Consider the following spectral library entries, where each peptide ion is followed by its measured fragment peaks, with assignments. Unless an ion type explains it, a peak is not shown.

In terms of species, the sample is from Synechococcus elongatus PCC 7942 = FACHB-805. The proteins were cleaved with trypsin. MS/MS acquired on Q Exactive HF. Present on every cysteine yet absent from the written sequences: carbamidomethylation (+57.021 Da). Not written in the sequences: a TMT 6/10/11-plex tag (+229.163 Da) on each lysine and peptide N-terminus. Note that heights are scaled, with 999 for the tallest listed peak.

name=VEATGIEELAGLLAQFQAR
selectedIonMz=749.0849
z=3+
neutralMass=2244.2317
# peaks
- 120.081 (709) (imm F),
- 158.092 (148) (y1-NH3),
- 175.119 (594) (y1),
- 230.170 (999) (intact tag),
- 246.156 (202) (y2),
- 259.092 (308) (internal-EE),
- 329.239 (170) (b1),
- 465.261 (210) (y8-NH3²⁺),
- 521.283 (177) (y4),
- 630.367 (189) (b4),
- 649.341 (168) (y5),
- 687.388 (742) (b5),
- 720.379 (506) (y6),
- 800.472 (602) (b6),
- 833.464 (310) (y7),
- 929.514 (342) (b7),
- 1003.568 (429) (y9),
- 1058.557 (685) (b8),
- 1074.605 (255) (y10)
P(correct): 0.99

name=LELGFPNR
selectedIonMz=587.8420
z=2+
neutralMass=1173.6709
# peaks
- 112.087 (129) (imm R-NH3),
- 120.081 (432) (imm F),
- 158.093 (165) (y1-NH3),
- 175.119 (696) (y1),
- 212.103 (169) (internal-PN),
- 230.170 (999) (intact tag),
- 272.135 (137) (y2-NH3),
- 315.259 (161) (a1),
- 343.254 (188) (b1),
- 369.188 (387) (y3-NH3),
- 386.215 (115) (y3),
- 444.302 (65) (a2),
- 472.297 (276) (b2),
- 585.380 (116) (b3),
- 590.304 (89) (y5),
- 642.402 (488) (b4),
- 703.388 (186) (y6),
- 761.476 (216) (a5),
- 789.470 (228) (b5),
- 832.431 (125) (y7)
P(correct): 0.99

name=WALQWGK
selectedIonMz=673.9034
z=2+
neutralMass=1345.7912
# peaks
- 159.092 (75) (imm W),
- 230.170 (999) (intact tag),
- 376.276 (230) (y1),
- 388.255 (86) (a1),
- 416.248 (149) (b1),
- 433.297 (175) (y2),
- 487.287 (197) (b2),
- 600.371 (115) (b3),
- 619.377 (161) (y3),
- 728.429 (127) (b4),
- 747.435 (72) (y4),
- 931.557 (85) (y6)
P(correct): 0.99

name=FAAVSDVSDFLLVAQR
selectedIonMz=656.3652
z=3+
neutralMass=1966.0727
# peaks
- 120.081 (800) (imm F),
- 158.093 (80) (y1-NH3),
- 175.119 (435) (y1),
- 187.108 (113) (internal-VS),
- 200.103 (85) (internal-AQ),
- 203.066 (142) (internal-SD),
- 227.176 (62) (internal-LL),
- 230.170 (322) (intact tag),
- 284.124 (84) (internal-VSD-H2O),
- 286.151 (96) (y2-NH3),
- 302.135 (61) (internal-VSD),
- 303.178 (114) (y2),
- 350.135 (87) (internal-SDF),
- 357.188 (100) (y3-NH3),
- 374.215 (302) (y3),
- 377.239 (121) (b1),
- 448.276 (206) (b2),
- 473.283 (419) (y4),
- 519.313 (718) (b3),
- 586.368 (510) (y5),
- 618.382 (402) (b4),
- 699.452 (258) (y6),
- 705.414 (137) (b5),
- 820.441 (999) (b6),
- 846.520 (208) (y7),
- 919.509 (69) (b7),
- 961.548 (122) (y8),
- 1048.579 (235) (y9),
- 1121.568 (300) (b9)
P(correct): 0.99

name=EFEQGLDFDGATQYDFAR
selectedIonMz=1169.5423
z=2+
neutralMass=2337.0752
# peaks
- 120.081 (176) (imm F),
- 136.076 (72) (imm Y),
- 158.093 (93) (y1-NH3),
- 175.119 (371) (y1),
- 230.171 (999) (intact tag),
- 331.218 (204) (a1),
- 359.213 (398) (b1),
- 393.225 (448) (y3),
- 478.287 (85) (a2),
- 506.282 (155) (b2),
- 607.329 (99) (a3),
- 635.324 (235) (b3),
- 763.383 (127) (b4),
- 820.405 (119) (b5),
- 933.489 (66) (b6),
- 1028.481 (388) (y9),
- 1048.516 (187) (b7),
- 1290.577 (129) (y11),
- 1310.612 (99) (b9)
P(correct): 0.99